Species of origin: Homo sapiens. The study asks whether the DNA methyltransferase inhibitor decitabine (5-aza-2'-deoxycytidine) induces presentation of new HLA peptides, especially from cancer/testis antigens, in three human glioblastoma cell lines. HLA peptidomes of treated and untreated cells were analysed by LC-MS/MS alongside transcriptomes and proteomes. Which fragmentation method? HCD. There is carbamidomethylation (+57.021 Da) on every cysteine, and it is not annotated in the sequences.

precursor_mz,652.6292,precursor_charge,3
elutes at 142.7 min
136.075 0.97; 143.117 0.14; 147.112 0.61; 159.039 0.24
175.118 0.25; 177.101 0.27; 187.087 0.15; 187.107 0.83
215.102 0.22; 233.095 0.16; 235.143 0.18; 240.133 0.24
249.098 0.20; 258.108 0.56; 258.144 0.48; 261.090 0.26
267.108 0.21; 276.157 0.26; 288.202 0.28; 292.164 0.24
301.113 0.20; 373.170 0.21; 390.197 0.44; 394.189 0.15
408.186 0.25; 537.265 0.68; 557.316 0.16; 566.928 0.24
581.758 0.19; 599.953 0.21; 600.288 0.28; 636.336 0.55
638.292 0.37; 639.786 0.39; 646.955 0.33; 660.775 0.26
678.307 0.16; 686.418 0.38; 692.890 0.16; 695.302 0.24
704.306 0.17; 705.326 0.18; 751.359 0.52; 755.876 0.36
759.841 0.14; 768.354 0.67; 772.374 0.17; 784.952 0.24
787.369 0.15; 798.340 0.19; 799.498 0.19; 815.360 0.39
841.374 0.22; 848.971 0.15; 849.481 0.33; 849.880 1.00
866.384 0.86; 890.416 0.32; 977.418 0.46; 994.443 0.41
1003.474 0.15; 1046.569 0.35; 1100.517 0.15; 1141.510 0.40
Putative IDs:
  [Carbamyl]-DVYKEHFQDDVFNEK [99%]
Molecular formula: C87H122N22O30
Mass error: -2.0 ppm
Matched intensity: 73%
Cleavages seen: 14 of 14
Taxon: Homo sapiens
Residues whose order the peaks leave open: none
Peaks accounted for:
136.075 0.97 (Y immonium); 143.117 0.14 (?); 147.112 0.61 (y1); 159.039 0.24 (b1)
175.118 0.25 (?); 177.101 0.27 (?); 187.087 0.15 (y3-NH3²⁺); 187.107 0.83 (DV-CO internal)
215.102 0.22 (DV internal); 233.095 0.16 (?); 235.143 0.18 (?); 240.133 0.24 (?)
249.098 0.20 (EH-H2O internal); 258.108 0.56 (b2); 258.144 0.48 (y2-H2O); 261.090 0.26 (?)
267.108 0.21 (EH internal); 276.157 0.26 (y2); 288.202 0.28 (?); 292.164 0.24 (YK internal)
301.113 0.20 (?); 373.170 0.21 (y3-NH3); 390.197 0.44 (y3); 394.189 0.15 (?)
408.186 0.25 (b6²⁺); 537.265 0.68 (y4); 557.316 0.16 (?); 566.928 0.24 (y13³⁺)
581.758 0.19 (?); 599.953 0.21 (y14³⁺); 600.288 0.28 (y14³⁺ isotope); 636.336 0.55 (y5)
638.292 0.37 (?); 639.786 0.39 (y10²⁺); 646.955 0.33 (precursor-NH3³⁺); 660.775 0.26 (b10²⁺)
678.307 0.16 (b5); 686.418 0.38 (?); 692.890 0.16 (?); 695.302 0.24 (y11-H2O²⁺)
704.306 0.17 (y11²⁺); 705.326 0.18 (?); 751.359 0.52 (y6); 755.876 0.36 (?)
759.841 0.14 (y12-NH3²⁺); 768.354 0.67 (y12²⁺); 772.374 0.17 (?); 784.952 0.24 (?)
787.369 0.15 (a6); 798.340 0.19 (b6-NH3); 799.498 0.19 (?); 815.360 0.39 (b6)
841.374 0.22 (y13-NH3²⁺); 848.971 0.15 (?); 849.481 0.33 (?); 849.880 1.00 (y13²⁺)
866.384 0.86 (y7); 890.416 0.32 (y14-H2O²⁺); 977.418 0.46 (y8-NH3); 994.443 0.41 (y8)
1003.474 0.15 (?); 1046.569 0.35 (?); 1100.517 0.15 (?); 1141.510 0.40 (y9)